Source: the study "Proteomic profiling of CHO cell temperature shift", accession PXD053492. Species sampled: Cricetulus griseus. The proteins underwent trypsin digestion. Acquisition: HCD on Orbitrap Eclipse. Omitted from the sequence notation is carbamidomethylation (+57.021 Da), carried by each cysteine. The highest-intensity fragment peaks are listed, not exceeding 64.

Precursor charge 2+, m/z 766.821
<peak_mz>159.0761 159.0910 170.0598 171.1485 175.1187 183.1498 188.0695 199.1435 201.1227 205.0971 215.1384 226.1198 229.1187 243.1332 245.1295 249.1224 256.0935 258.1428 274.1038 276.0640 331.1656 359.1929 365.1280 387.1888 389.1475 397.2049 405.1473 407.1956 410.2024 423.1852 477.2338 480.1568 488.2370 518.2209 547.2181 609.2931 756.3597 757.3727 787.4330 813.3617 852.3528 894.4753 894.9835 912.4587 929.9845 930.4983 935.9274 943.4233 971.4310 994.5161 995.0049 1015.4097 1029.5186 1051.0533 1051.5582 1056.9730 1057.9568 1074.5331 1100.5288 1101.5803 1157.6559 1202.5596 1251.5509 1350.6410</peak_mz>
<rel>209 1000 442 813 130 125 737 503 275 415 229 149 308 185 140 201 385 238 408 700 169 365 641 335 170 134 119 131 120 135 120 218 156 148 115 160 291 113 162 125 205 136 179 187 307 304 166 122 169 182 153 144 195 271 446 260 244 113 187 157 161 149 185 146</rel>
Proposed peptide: GTDIMYTGTIDCW (confidence 0.99)
Matched intensity: 29% | Measured neutral mass: 1531.627 Da | Cleavage: one end was not made by the enzyme
Marked peaks: b2 at 159.0761; Imm-W at 159.0910; y1 at 205.0971; b3-H2O at 256.0935; b3 at 274.1038; a4 at 359.1929; y2 at 365.1280; b4 at 387.1888; IDC internal at 389.1475; YTGT internal at 423.1852; y3 at 480.1568; b5 at 518.2209; y7 at 852.3528; y8 at 1015.4097